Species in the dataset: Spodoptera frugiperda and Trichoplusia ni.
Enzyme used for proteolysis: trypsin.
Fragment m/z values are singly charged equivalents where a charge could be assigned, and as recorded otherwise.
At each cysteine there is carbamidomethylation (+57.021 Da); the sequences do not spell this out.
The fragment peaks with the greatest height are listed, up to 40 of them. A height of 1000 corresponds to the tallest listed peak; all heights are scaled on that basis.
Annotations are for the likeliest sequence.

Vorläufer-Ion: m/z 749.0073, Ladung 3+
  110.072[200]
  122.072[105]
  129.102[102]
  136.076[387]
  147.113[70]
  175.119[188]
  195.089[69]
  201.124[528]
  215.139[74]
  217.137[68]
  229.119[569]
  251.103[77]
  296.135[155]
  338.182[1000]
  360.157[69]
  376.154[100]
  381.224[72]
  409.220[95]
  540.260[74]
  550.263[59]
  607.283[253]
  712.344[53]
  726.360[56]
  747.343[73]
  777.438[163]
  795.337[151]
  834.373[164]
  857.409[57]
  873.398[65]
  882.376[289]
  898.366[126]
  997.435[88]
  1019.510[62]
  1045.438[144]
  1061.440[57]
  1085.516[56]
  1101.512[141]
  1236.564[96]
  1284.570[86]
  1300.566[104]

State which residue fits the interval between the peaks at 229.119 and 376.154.
The separation is 147.035, consistent with methionine (M) with oxidation at residue mass 147.035.

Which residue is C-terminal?
Arginine, written R.

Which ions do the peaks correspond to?
y1 +R = 175.119, y2 +Y = 338.182, y4 +PD = 550.263, y5 +G = 607.283, y7 +GM = 795.337, y8 +S = 882.376, y9 +Y = 1045.438, b2 +VE = 229.119, b3 +M[+15.9949] = 376.154, b10 = 1101.512, y12-CH4SO = 1284.570, a2 = 201.124, int GH = 195.089, int IT = 215.139, int YS = 251.103, int TGH = 296.135, int ITGH = 409.220, imm H = 110.072, imm Y = 136.076

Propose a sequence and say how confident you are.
{"VEM[+15.9949]ITGHIGM[+15.9949]VYSGMGPDYR": 0.98}